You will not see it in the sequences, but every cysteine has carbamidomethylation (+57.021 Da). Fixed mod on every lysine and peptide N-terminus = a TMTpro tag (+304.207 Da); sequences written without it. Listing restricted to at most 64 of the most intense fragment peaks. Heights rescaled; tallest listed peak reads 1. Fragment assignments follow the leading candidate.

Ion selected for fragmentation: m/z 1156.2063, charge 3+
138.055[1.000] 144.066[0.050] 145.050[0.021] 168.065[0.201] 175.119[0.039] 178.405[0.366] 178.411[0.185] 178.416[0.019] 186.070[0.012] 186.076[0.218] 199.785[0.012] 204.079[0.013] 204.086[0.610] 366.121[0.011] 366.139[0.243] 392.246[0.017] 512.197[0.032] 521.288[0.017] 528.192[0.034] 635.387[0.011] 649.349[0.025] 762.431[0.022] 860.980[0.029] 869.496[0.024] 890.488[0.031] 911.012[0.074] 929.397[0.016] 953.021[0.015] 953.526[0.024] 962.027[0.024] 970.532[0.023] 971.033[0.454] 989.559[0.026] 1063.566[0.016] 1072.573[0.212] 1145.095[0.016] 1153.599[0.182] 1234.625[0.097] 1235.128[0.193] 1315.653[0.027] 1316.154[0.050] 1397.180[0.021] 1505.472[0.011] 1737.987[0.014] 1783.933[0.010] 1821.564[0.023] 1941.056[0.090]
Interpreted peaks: 175.119 [y1]; 635.387 [y5]; 392.246 [b1]; 521.288 [b2]; 649.349 [b4]; 762.431 [b5]; 890.488 [b6]; 989.559 [b7]; 138.055 [ox HexNAc fragment]; 144.066 [ox HexNAc fragment]; 168.065 [ox HexNAc-2H2O]; 186.076 [ox HexNAc-H2O]; 204.086 [ox HexNAc]; 366.139 [ox HexHexNAc]; 512.197 [ox HexHexNAcFuc]; 528.192 [ox Hex2HexNAc]; 869.496 [Y0 2+]; 971.033 [Y1 2+]; 1072.573 [Y2 2+]; 1153.599 [Y3 2+]; 1234.625 [Y4 2+]; 1315.653 [Y5 2+]; 1737.987 [Y0]; 1941.056 [Y1]; 1235.128 [Y4 2+ 13C]; 1316.154 [Y5 2+ 13C]
Interpretation: SEGAIQVN[Glycan:HexNAc3Hex6Fuc1]FTLVR isolated at M+1
Confidence: 90%
Molecular formula: C137[13C]7H238N22[15N]2O72; Calculated monoisotopic mass: 3464.5875 Da; Share of listed intensity explained: 81%; Organism: Homo sapiens; Order not shown by the fragments: G3-A4, F9-V12

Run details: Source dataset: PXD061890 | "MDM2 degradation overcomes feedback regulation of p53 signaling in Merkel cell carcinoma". Organism(s): Homo sapiens. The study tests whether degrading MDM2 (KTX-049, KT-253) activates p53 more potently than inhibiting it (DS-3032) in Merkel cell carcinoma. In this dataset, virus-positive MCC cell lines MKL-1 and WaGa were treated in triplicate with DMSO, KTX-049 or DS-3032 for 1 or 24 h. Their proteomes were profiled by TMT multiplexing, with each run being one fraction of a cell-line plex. Protein cleavage by trypsin. MS2 spectra: HCD, acquired on Orbitrap Fusion Lumos.